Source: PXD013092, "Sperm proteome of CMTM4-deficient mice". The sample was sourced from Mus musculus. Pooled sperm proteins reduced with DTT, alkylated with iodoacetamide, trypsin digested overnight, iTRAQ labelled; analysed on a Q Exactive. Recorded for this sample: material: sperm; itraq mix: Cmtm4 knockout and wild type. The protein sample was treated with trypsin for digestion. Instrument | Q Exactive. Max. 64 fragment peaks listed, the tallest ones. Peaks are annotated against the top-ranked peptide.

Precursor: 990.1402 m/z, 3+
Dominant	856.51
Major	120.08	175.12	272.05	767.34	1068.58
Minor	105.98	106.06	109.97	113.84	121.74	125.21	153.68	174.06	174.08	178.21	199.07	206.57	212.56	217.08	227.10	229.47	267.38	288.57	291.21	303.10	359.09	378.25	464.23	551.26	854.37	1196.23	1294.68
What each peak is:
mz,ion
175.12,y1+ +R
856.51,y7+
1068.58,y9+ +PD
1294.68,y11+ +PE
464.23,b3+ +[+144.1021]-STM
551.26,b4+ +S
767.34,b6+ +SE
854.37,b7+ +S
199.07,SE-H2O internal
217.08,SE internal
227.10,PE internal
120.08,imm F
Suggested sequence: [+144.1021]-STMSSESQTSELDFPEPDPVMQLLR [very likely, 90%]
Mods: an iTRAQ 4-plex tag on the N-terminus; Calculated mass: 2967.3963 Da; Matched intensity: 56%; Cleavages seen: 8 of 24; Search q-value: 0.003; Protein match: Coiled-coil domain-containing protein 136 (Ccdc136, Q3TVA9); Organism: Mus musculus; Order taken from the database: S1-M3, S5-E6, Q8-F14, P15-E16, P17-D18, P19-L24